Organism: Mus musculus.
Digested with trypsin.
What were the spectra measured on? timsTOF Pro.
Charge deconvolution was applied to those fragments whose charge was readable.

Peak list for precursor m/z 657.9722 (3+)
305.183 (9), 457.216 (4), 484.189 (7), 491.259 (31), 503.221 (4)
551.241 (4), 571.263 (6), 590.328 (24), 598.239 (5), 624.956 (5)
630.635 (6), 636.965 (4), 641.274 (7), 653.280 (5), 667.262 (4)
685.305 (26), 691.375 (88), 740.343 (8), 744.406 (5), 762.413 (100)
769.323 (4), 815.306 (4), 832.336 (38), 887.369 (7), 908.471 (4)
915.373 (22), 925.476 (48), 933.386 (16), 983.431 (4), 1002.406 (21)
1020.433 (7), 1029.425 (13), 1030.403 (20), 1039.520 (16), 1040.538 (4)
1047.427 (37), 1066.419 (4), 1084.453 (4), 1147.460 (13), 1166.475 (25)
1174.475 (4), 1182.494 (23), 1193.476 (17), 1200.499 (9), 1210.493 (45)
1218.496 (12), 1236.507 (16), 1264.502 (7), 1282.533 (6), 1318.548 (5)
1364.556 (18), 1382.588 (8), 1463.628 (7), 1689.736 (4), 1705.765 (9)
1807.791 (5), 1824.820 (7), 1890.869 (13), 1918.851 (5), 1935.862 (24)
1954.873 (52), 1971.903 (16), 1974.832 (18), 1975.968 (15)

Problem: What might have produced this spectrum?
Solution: FTAHNNM(ox)TNYATVWASK, near certain, 99%

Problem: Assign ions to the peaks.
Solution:
mz,ion
305.183,y3
457.216,b4
491.259,y4
571.263,b5
590.328,y5
641.274,b11^2+
685.305,b6
691.375,y6
744.406,y7-H2O
762.413,y7
815.306,b7-NH3
832.336,b7
915.373,b8-H2O
925.476,y8
933.386,b8
983.431,b9-CH4SO
1029.425,b9-H2O
1030.403,b9-NH3
1039.520,y9
1047.427,b9
1182.494,a10
1193.476,b10-NH3
1210.493,b10
1264.502,b11-NH3
1364.556,b12-H2O
1382.588,b12
1463.628,b13-H2O
1705.765,y15-H2O
1807.791,b16-H2O
1824.820,y16
1971.903,parent

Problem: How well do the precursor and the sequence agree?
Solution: With a calculated m/z of 657.9721, the error comes to +0.1 ppm.

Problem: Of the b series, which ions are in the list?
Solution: b4, b5, b6, b7, b8, b9, b10, b11 and b12.

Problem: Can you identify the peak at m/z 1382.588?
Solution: The m/z 1382.588 peak is b12, meaning the first 12 residues (FTAHNNMTNYAT), charge 1+.